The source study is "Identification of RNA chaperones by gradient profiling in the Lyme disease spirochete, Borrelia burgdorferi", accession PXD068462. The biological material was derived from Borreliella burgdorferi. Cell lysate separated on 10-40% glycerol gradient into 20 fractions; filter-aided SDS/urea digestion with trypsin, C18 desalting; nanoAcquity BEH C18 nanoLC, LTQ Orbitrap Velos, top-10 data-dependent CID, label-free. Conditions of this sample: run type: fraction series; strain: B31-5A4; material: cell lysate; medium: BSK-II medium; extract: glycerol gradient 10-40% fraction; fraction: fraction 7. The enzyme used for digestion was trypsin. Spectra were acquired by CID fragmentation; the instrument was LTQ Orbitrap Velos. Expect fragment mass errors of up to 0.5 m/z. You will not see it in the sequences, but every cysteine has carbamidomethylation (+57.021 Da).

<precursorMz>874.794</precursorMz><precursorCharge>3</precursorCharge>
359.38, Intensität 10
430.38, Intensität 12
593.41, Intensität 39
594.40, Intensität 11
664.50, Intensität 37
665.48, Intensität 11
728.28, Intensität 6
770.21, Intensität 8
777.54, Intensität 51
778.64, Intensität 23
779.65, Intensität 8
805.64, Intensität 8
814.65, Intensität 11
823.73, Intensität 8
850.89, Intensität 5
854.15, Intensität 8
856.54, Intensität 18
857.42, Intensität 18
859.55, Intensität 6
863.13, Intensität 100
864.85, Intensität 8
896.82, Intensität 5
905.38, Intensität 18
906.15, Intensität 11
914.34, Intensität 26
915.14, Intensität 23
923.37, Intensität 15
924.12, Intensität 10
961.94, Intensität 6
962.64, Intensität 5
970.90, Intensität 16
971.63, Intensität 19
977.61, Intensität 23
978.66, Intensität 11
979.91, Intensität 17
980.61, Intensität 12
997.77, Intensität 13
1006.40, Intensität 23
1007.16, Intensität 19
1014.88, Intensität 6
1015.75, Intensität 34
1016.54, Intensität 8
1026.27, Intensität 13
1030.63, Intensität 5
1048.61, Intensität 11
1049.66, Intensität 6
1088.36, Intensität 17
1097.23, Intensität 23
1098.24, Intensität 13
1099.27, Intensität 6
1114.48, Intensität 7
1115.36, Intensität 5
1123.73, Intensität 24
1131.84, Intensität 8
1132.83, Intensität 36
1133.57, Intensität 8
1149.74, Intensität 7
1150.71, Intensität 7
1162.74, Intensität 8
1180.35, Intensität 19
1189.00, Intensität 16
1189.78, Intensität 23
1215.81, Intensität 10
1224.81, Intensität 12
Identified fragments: 359.38 [y3]; 430.38 [y4]; 593.41 [y5]; 594.40 [y5 isotope]; 664.50 [y6]; 665.48 [y6 isotope]; 777.54 [y7]; 778.64 [y7 isotope]; 814.65 [b17-H2O++]; 823.73 [b17++]; 859.55 [y8-NH3]; 923.37 [b19++]; 977.61 [y9]; 978.66 [y9 isotope]; 1015.75 [b21++]; 1030.63 [y10-H2O]; 1048.61 [y10]; 1049.66 [y10 isotope]; 1123.73 [b23-H2O++]; 1132.83 [b23++]; 1149.74 [y11]; 1180.35 [b24-H2O++]; 1215.81 [b25-H2O++]; 1224.81 [b25++]
First choice: EVAIKTN[Deamidated]DVAGDGTTTATVLAYAIAR (prob. 75%)
Neutral mass: 2621.360 Da